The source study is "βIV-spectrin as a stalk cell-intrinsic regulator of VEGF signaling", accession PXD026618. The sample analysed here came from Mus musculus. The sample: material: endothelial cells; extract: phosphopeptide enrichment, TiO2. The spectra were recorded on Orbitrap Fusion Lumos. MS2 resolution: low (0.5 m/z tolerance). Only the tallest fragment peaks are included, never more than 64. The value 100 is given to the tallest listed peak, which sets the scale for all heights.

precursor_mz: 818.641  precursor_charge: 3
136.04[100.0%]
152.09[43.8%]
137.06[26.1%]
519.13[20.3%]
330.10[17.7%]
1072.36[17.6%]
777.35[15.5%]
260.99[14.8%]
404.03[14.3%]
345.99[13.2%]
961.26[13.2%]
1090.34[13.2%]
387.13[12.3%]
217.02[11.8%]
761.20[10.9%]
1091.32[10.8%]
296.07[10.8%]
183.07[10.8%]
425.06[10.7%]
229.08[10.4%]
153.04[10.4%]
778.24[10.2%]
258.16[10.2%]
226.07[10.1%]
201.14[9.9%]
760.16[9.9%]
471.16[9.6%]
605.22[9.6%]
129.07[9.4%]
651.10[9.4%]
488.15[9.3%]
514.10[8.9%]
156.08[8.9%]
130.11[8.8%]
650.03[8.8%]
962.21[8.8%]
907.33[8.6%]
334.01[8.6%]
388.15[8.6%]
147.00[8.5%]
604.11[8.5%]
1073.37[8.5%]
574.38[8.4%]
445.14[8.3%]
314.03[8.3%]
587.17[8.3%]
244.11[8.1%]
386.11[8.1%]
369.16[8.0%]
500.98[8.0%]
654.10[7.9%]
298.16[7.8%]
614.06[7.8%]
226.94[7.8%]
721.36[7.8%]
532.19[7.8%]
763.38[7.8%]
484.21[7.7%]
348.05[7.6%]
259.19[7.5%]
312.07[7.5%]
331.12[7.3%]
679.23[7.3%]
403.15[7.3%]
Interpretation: unidentified
Measured neutral mass: 2452.901 Da